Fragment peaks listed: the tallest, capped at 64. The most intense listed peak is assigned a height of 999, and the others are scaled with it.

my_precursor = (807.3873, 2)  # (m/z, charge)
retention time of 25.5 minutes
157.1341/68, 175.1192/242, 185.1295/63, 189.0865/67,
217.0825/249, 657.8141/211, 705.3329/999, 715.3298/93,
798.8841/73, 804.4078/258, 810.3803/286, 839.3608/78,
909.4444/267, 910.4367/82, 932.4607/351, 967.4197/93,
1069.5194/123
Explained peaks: y(1) at 175.1192, y(7) at 705.3329, y(8) at 804.4078, y(9) at 932.4607, y(10) at 1069.5194, y(13)++ at 657.8141, y(14)++ at 715.3298, b(2) at 185.1295, b(8) at 810.3803, b(9) at 909.4444, a(2) at 157.1341, prec-NH3++ at 798.8841, int. TS at 189.0865
Top hit: ALDGTSHQVPTMSGGR, fairly confident, 90%
Molecular formula: C65H108N22O24S
Precursor error: -1.7 ppm
Matched intensity: 86%
Cleavages seen: 7 of 15
Source protein: Serpin (Serine proteinase inhibitor) family protein (MXAN_4276, Q1D4H2)
Location: 258-273
Neutral mass: 1612.760 Da

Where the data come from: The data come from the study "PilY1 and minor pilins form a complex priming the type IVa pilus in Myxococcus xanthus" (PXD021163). Source organism: Myxococcus xanthus DK 1622. Sample details: strain: DK1622 derivative. The digest was prepared with trypsin. The mass spectrometer was Q Exactive.